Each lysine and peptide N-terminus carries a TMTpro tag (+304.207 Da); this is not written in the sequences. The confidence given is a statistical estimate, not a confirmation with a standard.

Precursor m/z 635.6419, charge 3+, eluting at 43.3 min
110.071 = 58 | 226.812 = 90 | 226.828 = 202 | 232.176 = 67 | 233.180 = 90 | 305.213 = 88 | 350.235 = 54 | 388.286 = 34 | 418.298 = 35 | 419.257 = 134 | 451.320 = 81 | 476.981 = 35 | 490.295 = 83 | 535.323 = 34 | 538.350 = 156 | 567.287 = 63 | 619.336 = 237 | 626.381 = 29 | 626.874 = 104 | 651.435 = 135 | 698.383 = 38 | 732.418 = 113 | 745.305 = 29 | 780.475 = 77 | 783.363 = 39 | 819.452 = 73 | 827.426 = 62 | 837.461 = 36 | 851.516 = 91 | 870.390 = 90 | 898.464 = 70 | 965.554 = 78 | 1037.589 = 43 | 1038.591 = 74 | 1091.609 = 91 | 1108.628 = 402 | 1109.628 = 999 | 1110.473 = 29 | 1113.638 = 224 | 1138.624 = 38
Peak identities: 567.287 (y4), 783.363 (y6 +TD), 870.390 (y7 +S), 535.323 (b2 +MV), 698.383 (b3 +Y), 827.426 (b4 +E), 898.464 (b5 +A), 110.071 (imm(H)), 305.213 (intact tag)
Hits:
1. MVYEAHSTDYQTR (0.90)
Modified residues: only the fixed ones | Theoretical neutral mass: 1903.9059 Da | Precursor error: -1.1 ppm | Matched intensity: 12% | Bond coverage: 7 of 12 | Neutral mass: 1903.904 Da

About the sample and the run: Protein digestion was performed with trypsin. MS used: Orbitrap Fusion Lumos.